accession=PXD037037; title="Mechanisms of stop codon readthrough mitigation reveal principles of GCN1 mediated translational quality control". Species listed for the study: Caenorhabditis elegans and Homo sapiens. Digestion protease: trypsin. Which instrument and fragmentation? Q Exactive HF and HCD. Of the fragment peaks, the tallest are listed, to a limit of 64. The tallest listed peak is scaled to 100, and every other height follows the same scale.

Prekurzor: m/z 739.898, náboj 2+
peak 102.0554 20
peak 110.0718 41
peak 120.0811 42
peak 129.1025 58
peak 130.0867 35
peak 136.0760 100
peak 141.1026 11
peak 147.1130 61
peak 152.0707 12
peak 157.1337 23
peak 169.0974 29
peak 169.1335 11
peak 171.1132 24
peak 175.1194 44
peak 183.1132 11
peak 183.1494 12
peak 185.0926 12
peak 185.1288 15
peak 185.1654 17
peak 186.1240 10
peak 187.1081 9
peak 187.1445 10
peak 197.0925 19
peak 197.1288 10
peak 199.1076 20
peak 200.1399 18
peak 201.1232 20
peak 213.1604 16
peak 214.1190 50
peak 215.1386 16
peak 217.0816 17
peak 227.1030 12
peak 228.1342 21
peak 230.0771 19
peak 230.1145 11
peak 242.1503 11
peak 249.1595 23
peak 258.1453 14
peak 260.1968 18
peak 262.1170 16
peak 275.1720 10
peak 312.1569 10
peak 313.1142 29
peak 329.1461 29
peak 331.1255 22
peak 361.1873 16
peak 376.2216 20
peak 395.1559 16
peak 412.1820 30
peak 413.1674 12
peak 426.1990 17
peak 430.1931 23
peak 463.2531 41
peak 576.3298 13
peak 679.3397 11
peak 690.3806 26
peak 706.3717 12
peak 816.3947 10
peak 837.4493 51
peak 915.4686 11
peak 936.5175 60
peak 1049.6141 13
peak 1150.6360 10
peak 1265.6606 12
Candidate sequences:
1) VNDTIVFNISTQK: 0.99
Modifications: none
Chemical formula: C65H107N17O22
Theoretical neutral mass: 1477.7777 Da
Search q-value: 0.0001
Protein: Small ribosomal subunit protein eS4 (rps-4, Q9N3X2)
Residues whose order the peaks leave open: V1-N2
Ions assigned:
- y1, 147.1130
- y8, 936.5175
- y1-H2O, 129.1025
- y7, 837.4493
- b2, 214.1190
- immonium F, 120.0811
- y4, 463.2531
- y1-NH3, 130.0867
- b4-H2O, 412.1820
- internal NDT-H2O, 313.1142
- b3, 329.1461
- y6, 690.3806
- b4, 430.1931
- internal NDT, 331.1255
- internal NI, 228.1342
- y3, 376.2216
- internal IS, 201.1232
- internal ND, 230.0771
- b2-NH3, 197.0925
- internal NI-CO, 200.1399
- internal DT, 217.0816
- internal IV-CO, 185.1654
- internal TI, 215.1386
- internal VFN, 361.1873
- internal IV, 213.1604
- internal FN, 262.1170
- y2-NH3, 258.1453
- y9, 1049.6141
- y5, 576.3298
- y11, 1265.6606
- b4-NH3, 413.1674
- internal IS-H2O, 183.1132
- internal TQ, 230.1145
- y10, 1150.6360
- internal TI-CO, 187.1445
- internal TI-H2O, 197.1288
- y2, 275.1720
- a2, 186.1240